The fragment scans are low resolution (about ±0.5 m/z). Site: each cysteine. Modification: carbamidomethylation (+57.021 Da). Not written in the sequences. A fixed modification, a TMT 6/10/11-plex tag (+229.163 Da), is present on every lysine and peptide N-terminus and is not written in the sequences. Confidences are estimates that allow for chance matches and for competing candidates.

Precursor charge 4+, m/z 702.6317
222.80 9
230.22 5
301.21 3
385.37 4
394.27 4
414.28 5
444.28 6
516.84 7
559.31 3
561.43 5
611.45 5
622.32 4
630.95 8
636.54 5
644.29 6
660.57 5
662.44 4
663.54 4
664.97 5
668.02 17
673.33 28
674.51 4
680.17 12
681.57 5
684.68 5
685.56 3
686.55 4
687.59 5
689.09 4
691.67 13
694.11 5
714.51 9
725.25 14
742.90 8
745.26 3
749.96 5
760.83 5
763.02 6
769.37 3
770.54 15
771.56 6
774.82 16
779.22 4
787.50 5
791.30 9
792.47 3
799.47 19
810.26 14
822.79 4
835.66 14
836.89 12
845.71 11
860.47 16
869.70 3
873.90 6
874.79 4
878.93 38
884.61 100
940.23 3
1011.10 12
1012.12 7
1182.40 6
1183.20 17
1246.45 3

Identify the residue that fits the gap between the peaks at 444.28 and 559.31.
The two peaks differ by 115.03; this matches aspartate (D), residue mass 115.03.

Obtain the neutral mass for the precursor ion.
2806.498 Da, found by subtracting 1.00728 from the m/z and multiplying the difference by 4.

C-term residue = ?
Arginine (R).

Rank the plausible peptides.
AIFTESVKNVAAGCNPMDLRR (99%)

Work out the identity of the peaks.
y3+ = 444.28 | y3++ = 222.80 | y4+ = 559.31 | y6+ = 787.50 | y6++ = 394.27 | y11++ = 630.95 | y12++ = 680.17 | b1+ = 301.21 | b2+ = 414.28 | b3+ = 561.43 | b4+ = 662.44 | b5+ = 791.30 | b8++ = 668.02 | b9++ = 725.25 | b10++ = 774.82 | b11++ = 810.26 | b12++ = 845.71 | b15++ = 1011.10 | b20+++ = 878.93 | y6-H2O+ = 769.37 | y6-NH3+ = 770.54 | y7-NH3+ = 884.61 | b6-H2O+ = 860.47 | y5-NH3+ or y16+++ = 673.33 | y6-NH3+ 13C = 771.56 | b5+ 13C = 792.47